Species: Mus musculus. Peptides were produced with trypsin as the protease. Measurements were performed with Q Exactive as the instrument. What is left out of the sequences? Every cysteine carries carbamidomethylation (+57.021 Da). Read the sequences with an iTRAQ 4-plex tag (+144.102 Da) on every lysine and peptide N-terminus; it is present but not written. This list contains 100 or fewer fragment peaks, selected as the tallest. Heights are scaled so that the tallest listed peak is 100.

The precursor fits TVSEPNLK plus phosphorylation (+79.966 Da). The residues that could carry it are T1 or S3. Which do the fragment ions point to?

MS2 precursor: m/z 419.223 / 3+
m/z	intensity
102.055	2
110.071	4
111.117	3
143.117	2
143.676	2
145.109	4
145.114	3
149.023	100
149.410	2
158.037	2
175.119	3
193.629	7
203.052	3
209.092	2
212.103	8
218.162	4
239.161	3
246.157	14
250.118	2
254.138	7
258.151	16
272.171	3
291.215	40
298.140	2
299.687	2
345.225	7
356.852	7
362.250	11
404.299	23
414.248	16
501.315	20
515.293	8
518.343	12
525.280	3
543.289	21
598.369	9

The modification resides on S3; written in full, TVS[+79.9663]EPNLK. The signal assigned to b1 at 246.157 and b2 at 345.225 is compatible with S3 and not with T1.

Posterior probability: 0.99
Fragment annotation:
m/z 291.215: y1
m/z 404.299: y2
m/z 518.343: y3
m/z 246.157: b1
m/z 345.225: b2
m/z 501.315: y3-NH3
m/z 598.369: y4-NH3
m/z 299.687: y4-NH3 2+
m/z 414.248: b3-H3PO4
m/z 543.289: b4-H3PO4
m/z 218.162: a1
m/z 212.103: internal-PN
m/z 102.055: imm(E)
m/z 145.109: cleaved tag